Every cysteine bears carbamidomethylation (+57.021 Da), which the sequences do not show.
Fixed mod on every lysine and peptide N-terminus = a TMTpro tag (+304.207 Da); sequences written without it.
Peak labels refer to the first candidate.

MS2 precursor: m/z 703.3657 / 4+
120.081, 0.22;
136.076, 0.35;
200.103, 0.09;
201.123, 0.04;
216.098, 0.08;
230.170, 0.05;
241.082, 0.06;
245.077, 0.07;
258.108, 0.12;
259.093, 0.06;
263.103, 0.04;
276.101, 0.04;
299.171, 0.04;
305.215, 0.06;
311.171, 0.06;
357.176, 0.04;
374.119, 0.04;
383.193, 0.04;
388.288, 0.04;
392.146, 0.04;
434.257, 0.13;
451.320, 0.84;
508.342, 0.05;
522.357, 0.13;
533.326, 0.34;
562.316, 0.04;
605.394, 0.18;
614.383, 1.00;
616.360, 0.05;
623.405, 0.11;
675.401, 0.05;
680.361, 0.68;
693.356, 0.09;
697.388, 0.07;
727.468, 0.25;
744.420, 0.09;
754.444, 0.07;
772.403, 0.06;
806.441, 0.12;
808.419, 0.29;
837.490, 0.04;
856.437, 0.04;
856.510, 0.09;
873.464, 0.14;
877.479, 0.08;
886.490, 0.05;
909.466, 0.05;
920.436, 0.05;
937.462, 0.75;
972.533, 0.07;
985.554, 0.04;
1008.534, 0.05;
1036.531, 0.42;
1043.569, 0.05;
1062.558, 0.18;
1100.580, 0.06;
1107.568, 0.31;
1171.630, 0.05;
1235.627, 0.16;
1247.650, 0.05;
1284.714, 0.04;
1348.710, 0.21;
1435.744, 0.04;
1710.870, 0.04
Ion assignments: y1 +K at 451.320, y2 +Y at 614.383, y3 +L at 727.468, y4 +E at 856.510, y5 +E at 985.554, y6 +D at 1100.580, y7 +F at 1247.650, b1 +E at 434.257, b2 +V at 533.326, b3 +M[+15.9949] at 680.361, b4 +Q at 808.419, b5 +E at 937.462, b6 +V at 1036.531, b7 +A at 1107.568, b8 +Q at 1235.627, b9 +L at 1348.710, b10 +S at 1435.744, b12 +QF at 1710.870, b3-64 at 616.360, b4-64 at 744.420, b5-64 at 873.464, b5-17 at 920.436, b6-64 at 972.533, b7-64 at 1043.569, b8-64 at 1171.630, b9-64 at 1284.714, a5 at 909.466, a6 at 1008.534, AQ internal at 200.103, LS internal at 201.123, SQ internal at 216.098, EE-18 internal at 241.082, DE internal at 245.077, QE internal at 258.108, EE internal at 259.093, FD internal at 263.103, M[+15.9949]Q internal at 276.101, VAQ internal at 299.171, QEV internal at 357.176, DEE internal at 374.119, FDE internal at 392.146, Imm-F at 120.081, Imm-Y at 136.076, intact tag at 305.215
Proposed sequence: EVM[+15.9949]QEVAQLSQFDEELYK [99%]
Elemental formula: C112[13C]14H198N24[15N]4O41S
Calculated mass: 2809.4341 Da
Error: -0.1 ppm
Explained intensity: 83%
Cleavages seen: 17 of 17
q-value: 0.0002
From protein: Serine--tRNA ligase, cytoplasmic (Sars1, Q6P799)

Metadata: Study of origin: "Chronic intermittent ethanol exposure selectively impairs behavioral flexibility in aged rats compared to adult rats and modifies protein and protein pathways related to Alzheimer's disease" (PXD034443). The material is from Rattus norvegicus. Sample conditions: material: hippocampus; time: young adult (8 weeks old at start); tmt mix: ethanol gavage and water gavage rats; fraction: 14. Proteins were proteolysed with trypsin. Which instrument? Q Exactive HF.